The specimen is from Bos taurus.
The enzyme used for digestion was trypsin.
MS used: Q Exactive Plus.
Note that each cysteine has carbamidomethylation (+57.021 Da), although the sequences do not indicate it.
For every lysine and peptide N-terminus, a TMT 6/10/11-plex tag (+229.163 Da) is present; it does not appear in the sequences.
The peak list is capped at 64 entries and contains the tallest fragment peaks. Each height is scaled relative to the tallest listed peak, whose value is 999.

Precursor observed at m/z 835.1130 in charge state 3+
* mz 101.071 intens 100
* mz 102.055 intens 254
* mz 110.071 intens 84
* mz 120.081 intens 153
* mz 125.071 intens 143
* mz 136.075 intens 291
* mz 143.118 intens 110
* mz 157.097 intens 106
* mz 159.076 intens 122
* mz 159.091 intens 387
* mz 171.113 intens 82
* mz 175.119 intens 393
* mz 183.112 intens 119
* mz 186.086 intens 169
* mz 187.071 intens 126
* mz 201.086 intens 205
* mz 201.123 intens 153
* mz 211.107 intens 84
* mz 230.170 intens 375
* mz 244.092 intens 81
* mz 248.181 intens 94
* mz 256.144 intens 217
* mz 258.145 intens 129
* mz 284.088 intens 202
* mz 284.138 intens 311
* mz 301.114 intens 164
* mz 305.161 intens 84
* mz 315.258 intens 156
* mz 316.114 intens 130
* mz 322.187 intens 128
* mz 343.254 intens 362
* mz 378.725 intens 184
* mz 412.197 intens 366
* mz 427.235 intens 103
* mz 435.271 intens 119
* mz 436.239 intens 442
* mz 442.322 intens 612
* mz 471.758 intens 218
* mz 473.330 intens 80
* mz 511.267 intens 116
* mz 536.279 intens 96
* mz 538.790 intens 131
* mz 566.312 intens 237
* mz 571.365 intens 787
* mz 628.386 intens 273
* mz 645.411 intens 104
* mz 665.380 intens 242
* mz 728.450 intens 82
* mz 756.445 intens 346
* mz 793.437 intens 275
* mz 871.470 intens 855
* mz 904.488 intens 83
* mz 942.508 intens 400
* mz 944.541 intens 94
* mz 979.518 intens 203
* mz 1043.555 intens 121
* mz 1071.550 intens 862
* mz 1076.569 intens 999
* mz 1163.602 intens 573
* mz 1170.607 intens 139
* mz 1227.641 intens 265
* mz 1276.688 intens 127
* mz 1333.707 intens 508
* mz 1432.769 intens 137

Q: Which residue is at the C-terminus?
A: R (arginine).

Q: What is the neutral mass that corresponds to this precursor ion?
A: 2502.317 Da, where the mass equals 3 times (m/z − 1.00728).

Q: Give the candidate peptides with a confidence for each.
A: IVEGQDAEVGLSPWQVMLFR
Probability: 99%
Competing matches: none in contention

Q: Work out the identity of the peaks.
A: 175.12 [y1], 322.19 [y2], 435.27 [y3], 566.31 [y4], 665.38 [y5], 793.44 [y6], 979.52 [y7], 1076.57 [y8], 538.79 [y8^2+], 1163.60 [y9], 1276.69 [y10], 1333.71 [y11], 1432.77 [y12], 343.25 [b1], 442.32 [b2], 571.37 [b3], 628.39 [b4], 756.45 [b5], 871.47 [b6], 942.51 [b7], 1071.55 [b8], 1227.64 [b10], 305.16 [y2-NH3], 315.26 [a1], 728.45 [a5], 1043.56 [a8], 143.12 [GL-CO internal], 157.10 [VG internal], 159.08 [EG-CO internal], 171.11 [GL internal], 183.11 [LS-H2O internal], 186.09 [GQ internal], 187.07 [EG internal], 201.09 [AE internal], 201.12 [LS internal], 244.09 [QD internal], 256.14 [PW-CO internal], 258.15 [GLS internal], 284.14 [PW internal], 301.11 [GQD internal], 316.11 [DAE internal], 412.20 [PWQ internal], 511.27 [PWQV internal], 101.07 [imm Q], 102.06 [imm E], 120.08 [imm F], 159.09 [imm W], 230.17 [tag ion]

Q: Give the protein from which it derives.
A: Prothrombin (F2, P00735), residues 367 to 386.

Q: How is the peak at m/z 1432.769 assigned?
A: Ion: y12. m/z: 1432.769. Corresponds to the last 12 residues (VGLSPWQVMLFR), charge 1+.

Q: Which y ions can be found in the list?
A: y1, y2, y3, y4, y5, y6, y7, y8, y9, y10, y11 and y12.

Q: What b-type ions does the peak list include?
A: b1, b2, b3, b4, b5, b6, b7, b8 and b10.